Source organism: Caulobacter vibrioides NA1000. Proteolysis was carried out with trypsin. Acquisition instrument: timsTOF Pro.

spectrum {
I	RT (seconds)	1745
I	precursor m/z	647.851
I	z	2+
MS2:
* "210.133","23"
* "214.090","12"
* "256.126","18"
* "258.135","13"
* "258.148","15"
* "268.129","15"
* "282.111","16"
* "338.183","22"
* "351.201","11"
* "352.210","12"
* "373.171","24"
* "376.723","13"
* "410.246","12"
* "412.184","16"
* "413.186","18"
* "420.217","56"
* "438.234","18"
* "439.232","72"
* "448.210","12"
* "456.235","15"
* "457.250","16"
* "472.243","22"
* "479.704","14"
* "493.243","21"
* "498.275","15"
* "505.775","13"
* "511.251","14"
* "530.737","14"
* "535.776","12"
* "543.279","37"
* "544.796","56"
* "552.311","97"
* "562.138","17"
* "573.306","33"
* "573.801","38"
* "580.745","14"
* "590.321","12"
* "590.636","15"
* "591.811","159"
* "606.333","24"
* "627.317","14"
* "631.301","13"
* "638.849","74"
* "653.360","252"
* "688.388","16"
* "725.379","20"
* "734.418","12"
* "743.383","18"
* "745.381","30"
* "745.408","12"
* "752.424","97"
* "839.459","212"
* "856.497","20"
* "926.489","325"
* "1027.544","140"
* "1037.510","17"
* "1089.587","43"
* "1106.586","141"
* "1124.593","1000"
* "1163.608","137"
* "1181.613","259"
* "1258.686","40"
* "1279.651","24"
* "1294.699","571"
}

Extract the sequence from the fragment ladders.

Precursor m/z 647.851 at 2+ works out to 1293.687 Da neutral mass.

y series (read from the C-terminus; start 19.018, water plus a proton):
y2 338.183: +319.165 = a mass that would fit R + Y
y3 439.232: +101.049 = T
y4 552.311: +113.079 = L/I
y5 653.360: +101.049 = T
y6 752.424: +99.064 = V
y7 839.459: +87.035 = S
y8 926.489: +87.030 = S
y9 1027.544: +101.055 = T
y10 1124.593: +97.049 = P
y11 1181.613: +57.020 = G
Whole peptide (MH+) minus the last y ion: 113.08 = L/I

b ions, from the N-terminus, starting at a proton (1.007):
b(n) 543.279: +542.272 = a gap that this step does not resolve
b(n) 743.383: +200.104 = a mass that would fit L/I + S, or T + V

Combined: LGPTSSVTLT[319.165]. These steps give only the mass of each gap. Each L may be isoleucine.

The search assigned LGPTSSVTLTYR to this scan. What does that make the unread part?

- YR: calculated 319.164, observed 319.165
Its calculated mass is 1293.693 Da, and the precursor gives 1293.687.

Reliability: 99%
Explained peaks:
ion	m/z
y10	1124.593
prec	1294.699
y8	926.489
y11	1181.613
y5	653.360
y7	839.459
y10-H2O	1106.586
y9	1027.544
y11-H2O	1163.608
y6	752.424
y4	552.311
prec-H2O++	638.849
y3	439.232
b6	543.279
int(PTSS)	373.171
y2	338.183
b8-H2O	725.379
b8	743.383
b5-H2O	438.234
y6++	376.723
y6-H2O	734.418
b4-H2O	351.201